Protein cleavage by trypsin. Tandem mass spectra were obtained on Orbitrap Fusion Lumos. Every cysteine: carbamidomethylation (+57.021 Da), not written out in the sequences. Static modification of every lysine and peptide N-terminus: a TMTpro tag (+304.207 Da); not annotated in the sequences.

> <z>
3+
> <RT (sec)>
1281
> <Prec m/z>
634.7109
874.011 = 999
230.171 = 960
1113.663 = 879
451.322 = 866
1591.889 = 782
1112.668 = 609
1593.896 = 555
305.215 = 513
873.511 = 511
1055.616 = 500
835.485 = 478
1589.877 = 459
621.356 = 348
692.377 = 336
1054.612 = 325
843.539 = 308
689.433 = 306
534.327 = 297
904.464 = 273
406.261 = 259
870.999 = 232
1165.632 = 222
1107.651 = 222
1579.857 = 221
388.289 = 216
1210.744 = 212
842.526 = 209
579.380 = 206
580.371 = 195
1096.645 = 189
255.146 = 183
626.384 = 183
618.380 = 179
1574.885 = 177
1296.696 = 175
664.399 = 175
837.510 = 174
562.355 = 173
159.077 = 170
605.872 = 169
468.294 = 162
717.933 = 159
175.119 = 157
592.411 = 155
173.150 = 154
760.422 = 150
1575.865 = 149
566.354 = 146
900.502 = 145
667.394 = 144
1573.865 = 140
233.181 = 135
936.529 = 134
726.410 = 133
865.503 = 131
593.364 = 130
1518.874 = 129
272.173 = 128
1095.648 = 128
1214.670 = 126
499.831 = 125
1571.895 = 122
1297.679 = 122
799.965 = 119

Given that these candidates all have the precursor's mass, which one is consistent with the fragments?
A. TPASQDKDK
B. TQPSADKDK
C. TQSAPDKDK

C; TQSAPDKDK. A count of matched b and y ions gives 7 for A, 8 for B and 12 for C.

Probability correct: 99%
Assigned peaks:
m/z 451.322: y1
m/z 566.354: y2
m/z 499.831: y3++
m/z 1113.663: y4
m/z 1210.744: y5
m/z 605.872: y5++
m/z 406.261: b1
m/z 534.327: b2
m/z 621.356: b3
m/z 692.377: b4
m/z 904.464: b6
m/z 726.410: b8++
m/z 1095.648: y4-H2O
m/z 1096.645: y4-NH3
m/z 593.364: a3
m/z 664.399: a4
m/z 760.422: int PDKD
m/z 305.215: whole tag